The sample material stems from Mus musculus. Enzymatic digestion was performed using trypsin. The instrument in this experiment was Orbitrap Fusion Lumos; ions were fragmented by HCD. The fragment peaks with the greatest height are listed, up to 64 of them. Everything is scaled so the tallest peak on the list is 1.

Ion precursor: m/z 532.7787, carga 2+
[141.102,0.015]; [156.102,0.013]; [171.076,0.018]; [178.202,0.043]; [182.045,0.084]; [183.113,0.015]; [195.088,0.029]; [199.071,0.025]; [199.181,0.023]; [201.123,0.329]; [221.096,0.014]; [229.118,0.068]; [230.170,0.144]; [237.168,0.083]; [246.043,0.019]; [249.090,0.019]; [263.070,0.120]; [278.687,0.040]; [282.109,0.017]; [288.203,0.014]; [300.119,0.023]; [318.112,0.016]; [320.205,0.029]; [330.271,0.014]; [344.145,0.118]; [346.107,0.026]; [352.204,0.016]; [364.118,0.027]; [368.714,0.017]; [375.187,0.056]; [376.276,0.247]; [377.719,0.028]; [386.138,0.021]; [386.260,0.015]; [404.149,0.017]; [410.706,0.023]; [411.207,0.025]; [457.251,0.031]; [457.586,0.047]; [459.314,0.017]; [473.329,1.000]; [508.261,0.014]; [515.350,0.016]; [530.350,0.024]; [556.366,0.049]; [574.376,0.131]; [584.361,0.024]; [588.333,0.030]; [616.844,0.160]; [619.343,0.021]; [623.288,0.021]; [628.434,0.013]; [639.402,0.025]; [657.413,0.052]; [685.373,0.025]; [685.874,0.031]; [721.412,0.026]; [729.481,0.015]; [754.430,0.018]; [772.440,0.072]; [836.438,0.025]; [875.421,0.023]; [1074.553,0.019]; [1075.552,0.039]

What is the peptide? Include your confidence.
DIDM[Oxidation]TPK[TMT6plex] - very strong, 99%

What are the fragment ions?
201.123 a2, 221.096 internal M[Oxidation]T-CO, 229.118 b2, 230.170 whole tag, 249.090 internal M[Oxidation]T, 263.070 internal DM[Oxidation], 344.145 b3, 346.107 internal DM[Oxidation]T-H2O, 352.204 y4-H2O²⁺, 364.118 internal DM[Oxidation]T, 376.276 y1, 473.329 y2, 556.366 y3-H2O, 574.376 y3, 657.413 y4-CH4SO, 721.412 y4, 772.440 y5-CH4SO, 836.438 y5

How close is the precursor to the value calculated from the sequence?
The error is +0.6 ppm relative to the theoretical m/z of 532.7784.

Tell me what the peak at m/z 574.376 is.
The peak at m/z 574.376 belongs to y3, i.e. the last 3 residues (TPK), charge 1+.